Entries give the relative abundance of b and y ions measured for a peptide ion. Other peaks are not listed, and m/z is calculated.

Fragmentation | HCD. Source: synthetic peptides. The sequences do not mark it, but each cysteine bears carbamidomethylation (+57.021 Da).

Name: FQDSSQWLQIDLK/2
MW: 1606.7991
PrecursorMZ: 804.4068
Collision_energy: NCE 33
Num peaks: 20
147.113 44 y1
260.197 73 y2
276.134 100 b2
375.224 64 y3
391.161 34 b3
478.193 10 b4
488.308 55 y4
565.225 5 b5
616.366 53 y5
693.284 5 b6
729.451 57 y6
879.363 6 b7
915.530 51 y7
992.447 8 b8
1043.588 14 y8
1120.506 3 b9
1130.620 25 y9
1217.652 30 y10
1233.590 4 b10
1332.679 74 y11

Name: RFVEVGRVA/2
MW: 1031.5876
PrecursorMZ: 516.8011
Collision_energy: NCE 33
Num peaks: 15
189.123 15 y2
304.177 4 b2
344.692 1 b6²⁺
345.224 1 y3
402.246 5 y4
403.245 7 b3
422.743 100 b7²⁺
472.277 15 b8²⁺
501.314 30 y5
532.288 38 b4
630.357 10 y6
631.356 19 b5
688.378 9 b6
729.425 15 y7
876.494 23 y8

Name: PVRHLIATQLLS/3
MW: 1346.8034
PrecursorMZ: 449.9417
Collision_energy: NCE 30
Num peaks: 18
106.050 33 y1
110.071 13 imm. H
197.128 4 b2
219.134 11 y2
302.190 7 b5²⁺
353.230 3 b3
358.732 18 b6²⁺
394.250 38 b7²⁺
444.774 34 b8²⁺
490.288 7 b4
508.804 100 b9²⁺
565.346 21 b10²⁺
603.373 12 b5
716.457 16 b6
787.494 6 b7
888.541 10 b8
1016.600 19 b9
1129.684 2 b10

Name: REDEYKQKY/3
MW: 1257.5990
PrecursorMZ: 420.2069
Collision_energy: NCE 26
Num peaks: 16
182.081 47 y1
283.668 11 y4²⁺
286.151 5 b2
310.176 7 y2
365.200 69 y5²⁺
401.178 61 b3
429.721 18 y6²⁺
438.235 13 y3
475.222 13 b7²⁺
530.221 100 b4
539.270 58 b8²⁺
566.330 22 y4
693.284 28 b5
729.393 7 y5
821.379 25 b6
949.437 12 b7

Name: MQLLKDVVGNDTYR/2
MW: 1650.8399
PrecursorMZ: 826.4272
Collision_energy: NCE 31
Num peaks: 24
175.119 8 y1
260.106 100 b2
338.182 3 y2
373.190 88 b3
439.230 23 y3
486.274 11 b4
554.257 3 y4
583.794 15 y10²⁺
614.369 1 b5
640.336 8 y11²⁺
668.300 4 y5
696.878 12 y12²⁺
725.321 39 y6
729.396 13 b6
760.907 5 y13²⁺
824.390 37 y7
828.465 8 b7
923.458 31 y8
927.533 5 b8
1038.485 68 y9
1166.580 51 y10
1213.625 1 b11
1279.664 25 y11
1392.748 15 y12